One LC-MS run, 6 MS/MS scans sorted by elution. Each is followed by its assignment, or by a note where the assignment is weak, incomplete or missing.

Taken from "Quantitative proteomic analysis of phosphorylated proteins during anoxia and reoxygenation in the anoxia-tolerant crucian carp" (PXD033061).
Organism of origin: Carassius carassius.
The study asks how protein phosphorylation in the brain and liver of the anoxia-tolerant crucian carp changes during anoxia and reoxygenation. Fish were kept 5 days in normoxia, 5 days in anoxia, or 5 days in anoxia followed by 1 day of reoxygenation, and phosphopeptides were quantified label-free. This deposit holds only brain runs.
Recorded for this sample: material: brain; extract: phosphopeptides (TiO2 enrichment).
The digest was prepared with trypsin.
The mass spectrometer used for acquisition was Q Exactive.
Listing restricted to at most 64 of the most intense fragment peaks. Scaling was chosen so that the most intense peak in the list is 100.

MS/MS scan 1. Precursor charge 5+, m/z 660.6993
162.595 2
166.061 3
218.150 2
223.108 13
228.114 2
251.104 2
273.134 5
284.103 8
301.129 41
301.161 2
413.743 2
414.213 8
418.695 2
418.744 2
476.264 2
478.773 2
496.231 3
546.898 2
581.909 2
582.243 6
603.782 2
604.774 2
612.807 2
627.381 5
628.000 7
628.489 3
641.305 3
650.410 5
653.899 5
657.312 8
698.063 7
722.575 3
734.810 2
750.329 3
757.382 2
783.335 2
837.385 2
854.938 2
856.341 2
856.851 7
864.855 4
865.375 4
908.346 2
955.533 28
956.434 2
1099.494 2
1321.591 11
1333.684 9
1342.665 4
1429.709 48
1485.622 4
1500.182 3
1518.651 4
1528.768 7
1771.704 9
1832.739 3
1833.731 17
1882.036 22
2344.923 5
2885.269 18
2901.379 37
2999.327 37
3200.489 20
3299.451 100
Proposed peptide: YHLVDKDHDSAEGS(+79.97)HVSGQSN(+0.98)GRDPQALAK
Est. probability: 80%
Lower-ranked matches: anything else (20%)
Peaks accounted for:
218.150 → y2
627.381 → y6
955.533 → y9
1342.665 → y13
1429.709 → y14
1528.768 → y15
2999.327 → y28
1500.182 → y28++
301.129 → b2
414.213 → b3
641.305 → b11++
1771.704 → b15
2344.923 → b21
2901.379 → y28-H3PO4
496.231 → b8-NH3++
273.134 → a2
3299.451 → p

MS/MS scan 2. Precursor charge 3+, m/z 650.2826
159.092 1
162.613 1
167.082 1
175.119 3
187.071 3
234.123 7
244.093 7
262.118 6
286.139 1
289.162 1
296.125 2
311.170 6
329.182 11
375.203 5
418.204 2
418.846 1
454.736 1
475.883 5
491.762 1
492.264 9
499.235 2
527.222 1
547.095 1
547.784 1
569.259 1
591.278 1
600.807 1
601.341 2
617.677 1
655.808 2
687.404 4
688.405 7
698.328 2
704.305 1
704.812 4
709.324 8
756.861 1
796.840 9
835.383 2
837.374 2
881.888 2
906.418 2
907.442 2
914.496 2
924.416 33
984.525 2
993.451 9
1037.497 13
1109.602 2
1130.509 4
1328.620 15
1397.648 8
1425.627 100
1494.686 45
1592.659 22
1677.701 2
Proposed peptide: AN(+0.98)GLPS(+79.97)PTHSAHC(+57.02)SLYR
Est. probability: 90%
Share of listed intensity explained: 35%
Peaks accounted for:
175.119 → y1
698.328 → y5
835.383 → y6
418.204 → y6++
906.418 → y7
993.451 → y8
1130.509 → y9
1328.620 → y11
1592.659 → y13
796.840 → y13++
881.888 → y15++
187.071 → b2
244.093 → b3
655.808 → y11-H2O++
1397.648 → y12-H3PO4
1494.686 → y13-H3PO4
286.139 → internal-N(+0.98)GL

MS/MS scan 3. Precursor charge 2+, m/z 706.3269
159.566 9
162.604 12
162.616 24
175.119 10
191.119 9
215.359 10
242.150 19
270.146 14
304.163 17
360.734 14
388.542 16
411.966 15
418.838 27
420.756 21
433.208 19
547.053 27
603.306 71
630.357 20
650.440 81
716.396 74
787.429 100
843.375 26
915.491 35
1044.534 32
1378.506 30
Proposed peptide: SS(+79.97)IEQALAVEER
Est. probability: 55%
Lower-ranked matches: S(+79.97)SIEQALAVEER (45%)
The site of the modification is ambiguous.
Protein match: Regulating synaptic membrane exocytosis protein 1-like isoform X3 (LOC113106397, A0A6P6PVD4)
Peaks accounted for (first sequence):
175.119 → y1
304.163 → y2
433.208 → y3
603.306 → y5
716.396 → y6
787.429 → y7
915.491 → y8
1044.534 → y9
270.146 → b3-H3PO4

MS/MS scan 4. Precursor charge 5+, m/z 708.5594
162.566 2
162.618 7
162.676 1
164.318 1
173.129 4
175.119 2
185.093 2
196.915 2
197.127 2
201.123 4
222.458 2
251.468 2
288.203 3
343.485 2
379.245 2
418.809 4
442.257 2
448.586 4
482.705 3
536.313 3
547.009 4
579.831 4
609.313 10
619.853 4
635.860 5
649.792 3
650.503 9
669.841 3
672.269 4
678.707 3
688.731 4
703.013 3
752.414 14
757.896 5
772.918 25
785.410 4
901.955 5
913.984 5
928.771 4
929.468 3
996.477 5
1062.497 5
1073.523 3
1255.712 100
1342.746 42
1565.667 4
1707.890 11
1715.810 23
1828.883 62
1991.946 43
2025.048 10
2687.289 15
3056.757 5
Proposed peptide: KHLMEIPPDATHESEIYM(+15.99)GSPSITEQGLRVR as its M+1 isotope
Est. probability: 90%
Share of listed intensity explained: 63%
Peaks accounted for:
175.119 → y1
536.313 → y9++
579.831 → y10++
1255.712 → y11
1342.746 → y12
379.245 → b3
752.414 → b6
1715.810 → b15
1828.883 → b16
1991.946 → b17
996.477 → b17++
619.853 → y11-NH3++
173.129 → internal-SI-CO
185.093 → internal-SP
201.123 → internal-SI

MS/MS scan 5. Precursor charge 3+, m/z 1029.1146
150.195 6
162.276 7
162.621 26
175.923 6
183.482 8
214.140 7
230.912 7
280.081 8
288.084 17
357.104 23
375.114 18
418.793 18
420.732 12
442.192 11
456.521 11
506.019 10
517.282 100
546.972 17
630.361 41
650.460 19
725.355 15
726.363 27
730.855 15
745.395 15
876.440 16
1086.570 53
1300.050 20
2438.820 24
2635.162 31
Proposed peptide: DGDSISYEYSSLKEEES(+79.97)PIMDLPC(+57.02)LK
Est. probability: 55%
Lower-ranked matches: DGDSISYEYSS(+79.97)LKEEESPIMDLPC(+57.02)LK (10%); DGDSISYEYS(+79.97)SLKEEESPIMDLPC(+57.02)LK (10%); DGDSIS(+79.97)YEYSSLKEEESPIMDLPC(+57.02)LK (5%); anything else (20%)
The site of the modification is ambiguous.
Protein match: Microtubule-associated protein 1B-like isoform X1 (LOC113066880, A0A6P6ME03)
Peaks accounted for (first sequence):
517.282 → y4
630.361 → y5
745.395 → y6
876.440 → y7
1086.570 → y9
288.084 → b3
375.114 → b4
357.104 → b4-H2O

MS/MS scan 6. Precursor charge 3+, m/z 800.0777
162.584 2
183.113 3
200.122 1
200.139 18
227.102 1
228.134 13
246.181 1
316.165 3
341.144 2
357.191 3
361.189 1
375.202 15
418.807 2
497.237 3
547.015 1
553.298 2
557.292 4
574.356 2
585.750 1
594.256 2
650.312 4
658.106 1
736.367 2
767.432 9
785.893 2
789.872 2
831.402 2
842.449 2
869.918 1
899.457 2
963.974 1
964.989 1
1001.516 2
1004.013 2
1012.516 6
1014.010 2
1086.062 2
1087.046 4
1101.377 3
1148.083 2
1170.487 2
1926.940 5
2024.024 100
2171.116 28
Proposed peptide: unassigned